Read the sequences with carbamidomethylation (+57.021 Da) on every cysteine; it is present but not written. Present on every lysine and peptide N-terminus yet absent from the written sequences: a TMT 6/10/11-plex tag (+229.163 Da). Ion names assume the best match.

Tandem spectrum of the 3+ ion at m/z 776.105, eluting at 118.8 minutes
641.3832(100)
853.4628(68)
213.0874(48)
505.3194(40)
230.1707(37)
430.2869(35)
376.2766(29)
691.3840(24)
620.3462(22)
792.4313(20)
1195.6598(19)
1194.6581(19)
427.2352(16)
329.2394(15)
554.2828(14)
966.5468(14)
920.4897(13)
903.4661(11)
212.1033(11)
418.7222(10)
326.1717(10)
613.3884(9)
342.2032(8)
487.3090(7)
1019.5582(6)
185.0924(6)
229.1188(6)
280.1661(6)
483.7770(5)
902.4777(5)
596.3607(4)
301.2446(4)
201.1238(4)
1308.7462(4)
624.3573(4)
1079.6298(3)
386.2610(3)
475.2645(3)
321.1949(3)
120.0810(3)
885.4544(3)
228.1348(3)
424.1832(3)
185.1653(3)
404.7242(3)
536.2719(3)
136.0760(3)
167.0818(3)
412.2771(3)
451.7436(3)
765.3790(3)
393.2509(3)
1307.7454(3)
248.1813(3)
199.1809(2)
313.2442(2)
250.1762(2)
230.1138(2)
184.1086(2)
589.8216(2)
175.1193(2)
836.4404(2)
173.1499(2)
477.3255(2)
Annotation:
* 376.2766 = y1 +K
* 505.3194 = y2 +E
* 620.3462 = y3 +D
* 691.3840 = y4 +A
* 792.4313 = y5 +T
* 920.4897 = y6 +Q
* 1019.5582 = y7 +V
* 329.2394 = b1 +V
* 430.2869 = b2 +T
* 641.3832 = b4 +PN
* 853.4628 = b6 +PD
* 966.5468 = b7 +L
* 1079.6298 = b8 +L
* 1194.6581 = b9 +D
* 1307.7454 = b10 +L
* 487.3090 = y2-H2O
* 902.4777 = y6-H2O
* 903.4661 = y6-NH3
* 451.7436 = y6-H2O++
* 412.2771 = b2-H2O
* 624.3573 = b4-NH3
* 836.4404 = b6-NH3
* 301.2446 = a1
* 613.3884 = a4
* 184.1086 = internal PN-CO
* 185.0924 = internal PD-CO
* 201.1238 = internal DL-CO
* 212.1033 = internal PN
* 213.0874 = internal PD
* 228.1348 = internal VQ
* 229.1188 = internal DL
* 230.1138 = internal QT
* 326.1717 = internal PDL
* 342.2032 = internal DLL
* 424.1832 = internal PNPD
* 554.2828 = internal PDLLD
* 230.1707 = intact tag
* 1195.6598 = b9 isotope
* 1308.7462 = b10 isotope
Sequences that fit:
- VTPNPDLLDLVQTADEK (0.99)
Monoisotopic mass: 2325.2833 Da | Bonds covered: 14 of 16 | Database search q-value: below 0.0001 | Source protein: Synaptopodin (Synpo, Q8CC35) | Species: Mus musculus | Neutral mass: 2325.293 Da

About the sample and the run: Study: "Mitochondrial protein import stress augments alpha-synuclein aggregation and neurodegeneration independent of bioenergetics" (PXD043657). Sample organism: Mus musculus. Experimental condition: material: spinal cord, Triton X-100 insoluble fraction; extract: 0.5% Triton X-100 insoluble fraction. enzyme=trypsin. Analysis was carried out on Orbitrap Fusion Lumos.